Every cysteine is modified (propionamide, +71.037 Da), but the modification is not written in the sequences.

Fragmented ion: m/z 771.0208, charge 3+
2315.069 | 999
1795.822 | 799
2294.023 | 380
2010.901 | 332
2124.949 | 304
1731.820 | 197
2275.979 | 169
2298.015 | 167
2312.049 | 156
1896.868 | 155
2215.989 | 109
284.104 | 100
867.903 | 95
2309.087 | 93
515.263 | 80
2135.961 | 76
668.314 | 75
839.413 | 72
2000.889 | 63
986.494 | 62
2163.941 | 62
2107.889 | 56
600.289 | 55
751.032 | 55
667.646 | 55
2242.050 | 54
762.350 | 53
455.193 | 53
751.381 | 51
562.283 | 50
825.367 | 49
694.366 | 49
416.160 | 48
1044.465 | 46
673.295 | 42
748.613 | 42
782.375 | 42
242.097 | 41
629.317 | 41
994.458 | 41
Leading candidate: WNNTPM[+15.9949]DEALHFGHHDVFK
Certainty: 0.90
Mods: oxidation on M6 | Matched intensity: 37% | Protein match: Glutaminase kidney isoform, mitochondrial (GLS, O94925) | Protein positions: 619-637 | Species: Homo sapiens | Observed mass: 2310.041 Da
Peak assignments: 284.104 b2-NH3, 839.413 y7, 986.494 y8, 1731.820 y15-CH4SO, 1795.822 y15, 1896.868 y16, 2010.901 y17, 2124.949 y18

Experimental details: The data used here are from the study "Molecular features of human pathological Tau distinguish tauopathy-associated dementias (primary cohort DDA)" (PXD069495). The sample under study is from Homo sapiens. Sample details: material: cerebral cortex; clinical group: chronic traumatic encephalopathy; extract: sarkosyl-insoluble fraction. Proteins were digested with trypsin. What were the spectra measured on? timsTOF Pro.